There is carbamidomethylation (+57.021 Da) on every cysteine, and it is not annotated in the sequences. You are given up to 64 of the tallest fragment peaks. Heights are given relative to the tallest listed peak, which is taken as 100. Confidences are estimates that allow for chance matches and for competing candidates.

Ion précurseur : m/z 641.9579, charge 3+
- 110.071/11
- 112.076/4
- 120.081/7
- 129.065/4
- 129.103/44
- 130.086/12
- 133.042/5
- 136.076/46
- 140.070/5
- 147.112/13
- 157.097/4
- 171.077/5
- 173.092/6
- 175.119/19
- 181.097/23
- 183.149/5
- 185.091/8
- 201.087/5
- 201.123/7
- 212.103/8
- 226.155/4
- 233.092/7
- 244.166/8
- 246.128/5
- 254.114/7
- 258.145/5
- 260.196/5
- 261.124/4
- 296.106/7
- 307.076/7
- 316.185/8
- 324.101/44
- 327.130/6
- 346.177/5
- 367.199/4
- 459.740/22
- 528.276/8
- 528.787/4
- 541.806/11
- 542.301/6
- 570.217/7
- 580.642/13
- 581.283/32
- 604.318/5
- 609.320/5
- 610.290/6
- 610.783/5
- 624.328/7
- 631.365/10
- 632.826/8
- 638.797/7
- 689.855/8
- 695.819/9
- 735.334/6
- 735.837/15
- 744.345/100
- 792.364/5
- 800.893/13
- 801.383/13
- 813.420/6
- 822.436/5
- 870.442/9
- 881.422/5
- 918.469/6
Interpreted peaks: 175.12: y1 +R, 631.37: y5, 316.19: y5^2, 918.47: y8 +TAD, 459.74: y8^2, 581.28: y11^2 +AGD, 638.80: y12^2 +D, 695.82: y13^2 +N, 744.35: y14^2 +P, 800.89: y15^2 +I, 324.10: b2 +YC, 735.33: y14-H2O^2, 735.84: y14-NH3^2, 296.11: a2, 129.07: int(AG), 173.09: int(TA), 212.10: int(PN), 327.13: int(PND), 570.22: int(PNDAGD), 133.04: C(cam) immonium, 136.08: Y immonium
Top candidate: YCIPNDAGDTADNRVSR
Confidence: 99%
PTMs: only the fixed ones
Elemental formula: C77H122N26O30S
Monoisotopic mass: 1922.8541 Da
Error: -1.2 ppm
Matched intensity: 52%
Bond coverage: 8 of 16
Residues the ladder does not order: Y1-C2, A7-D9, T10-D12, N13-S16

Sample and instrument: How were the ions fragmented? By HCD. Source: synthetic peptides.